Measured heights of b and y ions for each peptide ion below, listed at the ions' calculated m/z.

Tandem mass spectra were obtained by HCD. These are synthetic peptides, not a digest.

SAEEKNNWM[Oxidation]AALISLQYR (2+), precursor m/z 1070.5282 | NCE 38
666.357 100 y5; 1034.599 87 y9; 963.562 68 y8; 892.525 62 y7; 779.441 56 y6;
159.076 53 b2; 288.119 51 b3; 175.119 38 y1; 417.162 27 b4; 659.299 27 b6;
466.241 26 y3; 579.325 23 y4; 338.182 16 y2; 773.342 11 b7; 1181.635 6 y10;
1481.757 4 y12; 959.422 3 b8

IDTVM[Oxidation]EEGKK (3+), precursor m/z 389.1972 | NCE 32
737.350 100 y6; 147.113 51 y1; 590.314 51 y5; 332.229 47 y3; 461.272 35 y4;
836.418 33 y7; 418.713 27 y7++; 229.118 23 b2; 275.208 15 y2; 369.179 13 y6++;
469.237 11 y8++; 526.750 10 y9++; 330.166 5 b3

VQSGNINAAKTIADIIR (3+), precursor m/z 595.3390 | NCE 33
778.941 100 y15++; 801.483 56 y7; 228.134 38 b2; 587.351 29 y5; 1000.615 28 y9;
929.578 27 y8; 1185.695 27 y11; 401.287 24 y3; 593.351 20 y11++; 700.435 19 y6;
735.425 18 y14++; 1071.652 18 y10; 175.119 12 y1; 649.893 11 y12++; 516.314 9 y4;
842.971 7 y16++; 372.188 7 b4; 536.330 5 y10++; 288.203 4 y2; 706.915 4 y13++;
315.166 4 b3; 465.293 4 y8++; 1298.779 2 y12; 500.811 2 y9++; 486.231 2 b5;
294.179 1 y5++

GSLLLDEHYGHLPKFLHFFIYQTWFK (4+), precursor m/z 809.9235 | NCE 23
702.370 100 b18+++; 751.393 93 b19+++; 918.460 85 y21+++; 956.155 83 y22+++; 951.509 49 y14++;
371.229 48 b4; 258.145 45 b3; 789.088 45 b20+++; 668.338 45 b12++; 993.850 38 y23+++;
147.113 38 y1; 1031.544 37 y24+++; 1132.583 35 y8; 872.430 32 y6; 484.313 24 b5;
640.329 22 y9++; 880.118 21 y20+++; 728.383 18 b7; 709.367 16 y5; 145.061 10 b2

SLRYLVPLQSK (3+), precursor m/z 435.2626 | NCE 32
572.340 100 y5; 633.372 92 b5; 286.674 48 y5++; 475.287 27 y4; 520.288 27 b4;
362.203 20 y3; 357.224 20 b3; 732.440 16 b6; 234.145 13 y2; 147.113 6 y1;
317.190 3 b5++; 201.123 3 b2; 671.409 2 y6; 260.648 1 b4++; 552.332 1 y9++;
579.338 1 b10++; 366.724 1 b6++; 179.116 1 b3++; 474.282 1 y8++; 415.250 1 b7++;
238.147 1 y4++

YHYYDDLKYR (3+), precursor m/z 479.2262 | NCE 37
301.130 100 b2; 338.182 82 y2; 466.277 76 y3; 809.415 37 y6; 175.119 29 y1;
464.193 26 b3; 972.479 25 y7; 579.361 25 y4; 290.184 22 y4++; 694.388 20 y5;
233.642 6 y3++; 486.743 6 y7++; 347.698 6 y5++; 405.211 5 y6++; 568.275 4 y8++;
1135.542 4 y8; 857.310 3 b6; 742.283 3 b5; 627.256 2 b4; 636.804 2 y9++

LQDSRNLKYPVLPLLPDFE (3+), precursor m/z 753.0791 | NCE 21
876.014 100 b15++; 507.209 57 y4; 982.054 20 b17++; 714.404 17 b12++; 819.472 13 b14++;
295.129 10 y2; 1055.588 9 b18++; 830.429 7 y7; 148.060 6 y1; 620.293 4 y5;
827.437 3 b7; 657.862 2 b11++; 1008.544 2 y17++; 242.150 2 b2; 478.270 2 b8++;
559.801 1 b9++; 943.513 1 y8; 762.930 1 b13++; 1302.698 1 y11; 1118.595 1 b9;
410.156 1 y3; 955.532 1 b8; 1139.635 1 y10; 608.328 1 b10++; 357.177 1 b3;
1427.801 1 b12; 1042.582 1 y9

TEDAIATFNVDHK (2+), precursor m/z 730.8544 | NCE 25
931.463 100 y8; 417.162 56 b4; 860.426 38 y7; 346.124 27 b3; 1044.547 26 y9;
615.809 21 y11++; 231.098 21 b2; 1230.611 20 y11; 530.246 18 b5; 759.378 18 y6;
284.172 13 y2; 612.310 10 y5; 1115.584 9 y10; 399.199 8 y3; 601.283 7 b6;
558.296 5 y10++; 147.113 4 y1; 680.331 4 y12++; 522.777 3 y9++; 702.330 3 b7;
1314.596 3 b12; 466.235 2 y8++; 498.267 2 y4; 1062.510 2 b10; 1177.537 2 b11;
849.399 1 b8; 963.442 1 b9